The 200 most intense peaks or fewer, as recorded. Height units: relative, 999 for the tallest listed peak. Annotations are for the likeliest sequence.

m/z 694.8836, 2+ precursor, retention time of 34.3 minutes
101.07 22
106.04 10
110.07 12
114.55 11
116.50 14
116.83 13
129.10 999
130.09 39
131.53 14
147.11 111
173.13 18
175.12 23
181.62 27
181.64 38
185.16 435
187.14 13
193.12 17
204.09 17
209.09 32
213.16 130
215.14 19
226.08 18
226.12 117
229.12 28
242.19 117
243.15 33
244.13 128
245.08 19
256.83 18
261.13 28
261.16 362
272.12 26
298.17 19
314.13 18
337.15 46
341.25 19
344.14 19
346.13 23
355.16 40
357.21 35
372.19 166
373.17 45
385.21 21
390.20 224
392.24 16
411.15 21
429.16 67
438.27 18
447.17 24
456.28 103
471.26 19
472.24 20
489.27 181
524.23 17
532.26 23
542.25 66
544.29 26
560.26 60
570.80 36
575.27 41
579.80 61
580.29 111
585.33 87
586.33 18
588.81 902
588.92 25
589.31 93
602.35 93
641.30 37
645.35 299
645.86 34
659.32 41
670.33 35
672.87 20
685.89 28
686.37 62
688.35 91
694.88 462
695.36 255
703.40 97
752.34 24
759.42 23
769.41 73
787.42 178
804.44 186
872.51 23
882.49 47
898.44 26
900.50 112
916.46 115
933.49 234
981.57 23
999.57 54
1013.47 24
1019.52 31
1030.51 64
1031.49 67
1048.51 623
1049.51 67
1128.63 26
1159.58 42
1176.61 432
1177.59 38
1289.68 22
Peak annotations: y1+ +K (147.11); y2+ +N (261.16); y3+ +E (390.20); y4+ +V (489.27); y5+ +L (602.35); y6+ +T (703.40); y7+ +T (804.44); y8+ +E (933.49); y9+ +D (1048.51); y10+ +K (1176.61); y10++ (588.81); y11++ +L (645.35); b2+ +VL (213.16); b3+ +K (341.25); b4+ +D (456.28); b5+ +E (585.33); b6+ +T (686.37); b7+ +T (787.42); b8+ +L (900.50); b9+ +V (999.57); y1-H2O+ (129.10); y1-NH3+ (130.09); y2-H2O+ (243.15); y2-NH3+ (244.13); y3-H2O+ (372.19); y3-NH3+ (373.17); y4-H2O+ (471.26); y4-NH3+ (472.24); y8-NH3+ (916.46); y9-H2O+ (1030.51); y9-NH3+ (1031.49); y10-NH3+ (1159.58); y10-H2O++ (579.80); y10-NH3++ (580.29); b4-H2O+ (438.27); b7-H2O+ (769.41); b7-H2O++ (385.21); b8-H2O+ (882.49); b9-H2O+ (981.57); a2+ (185.16); a7+ (759.42); a8+ (872.51); precursor-H2O++ (685.89); precursor++ (694.88); TL-CO internal (187.14); TL internal (215.14); VE internal (229.12); LK internal (242.19); DE internal (245.08); DET internal (346.13); LKD internal (357.21); DETT internal (447.17); b5+ isotope (586.33); y10++ isotope (589.31); y11++ isotope (645.86); y9+ isotope (1049.51)
Potential peptides:
- VLKDETTLVENK (firm, 99%)
PTMs: none
Chemical formula: C60H105N15O22
Monoisotopic mass: 1387.7559 Da
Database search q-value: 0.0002
Residues the ladder does not order: none

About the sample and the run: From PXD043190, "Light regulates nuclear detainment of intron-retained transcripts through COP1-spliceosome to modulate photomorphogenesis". Source organism: Arabidopsis thaliana. The sample: genotype: DCS3 overexpression (HA tag); treatment: immunoprecipitation bait DCS3 (HA tag). Enzymatic digestion was performed using trypsin. Precursors were fragmented using HCD; instrument: Orbitrap Fusion.